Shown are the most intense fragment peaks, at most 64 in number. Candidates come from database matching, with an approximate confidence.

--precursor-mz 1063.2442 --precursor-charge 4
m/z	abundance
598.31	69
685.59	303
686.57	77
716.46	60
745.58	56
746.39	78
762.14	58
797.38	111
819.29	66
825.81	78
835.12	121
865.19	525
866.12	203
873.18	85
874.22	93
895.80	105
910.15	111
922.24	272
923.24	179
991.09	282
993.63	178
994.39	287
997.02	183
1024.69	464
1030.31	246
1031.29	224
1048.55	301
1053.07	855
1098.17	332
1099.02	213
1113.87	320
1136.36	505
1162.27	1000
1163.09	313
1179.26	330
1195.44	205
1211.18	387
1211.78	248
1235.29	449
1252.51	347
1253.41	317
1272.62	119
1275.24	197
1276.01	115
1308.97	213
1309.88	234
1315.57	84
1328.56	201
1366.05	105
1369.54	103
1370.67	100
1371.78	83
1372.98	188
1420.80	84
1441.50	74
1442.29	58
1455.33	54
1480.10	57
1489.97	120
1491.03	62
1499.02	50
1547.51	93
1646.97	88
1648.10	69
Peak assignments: {"y14++": 865.19, "b19++": 1136.36, "b31+++": 1235.29, "y20++ or b21-H2O++": 1252.51, "y27+++": 1098.17, "y18++": 1113.87, "y11++": 685.59, "y15++": 922.24, "y21++": 1308.97, "y19++ or b20-H2O++": 1195.44, "y31+++": 1275.24, "y22++": 1372.98, "y24+++": 993.63, "y20+++": 835.12, "y24++": 1489.97, "b11": 1272.62, "y19+++ or b20-H2O+++": 797.38, "y11": 1369.54, "y11 isotope": 1370.67, "y25++": 1547.51, "a12": 1315.57, "b24++": 1441.50}
Match: [+43.0058]-ILSAC[+57.0215]EKNPTDAYQLNYDMHNPFDIC[+57.0215]AASYRPIYR
Confidence: less likely, 25%
Could also be: ILSAC[+57.0215]EK[+43.0058]NPTDAYQLNYDMHNPFDIC[+57.0215]AASYRPIYR, less likely, 10%
Observed mass: 4248.948 Da

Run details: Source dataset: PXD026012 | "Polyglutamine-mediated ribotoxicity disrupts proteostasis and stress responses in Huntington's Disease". Organisms in this study: Homo sapiens and Mus musculus. Recorded for this sample: method: CID, ion trap MS/MS peak list (MaxQuant). Digestion was done with trypsin. Fragments were measured at unit resolution, so match them within 0.5 m/z.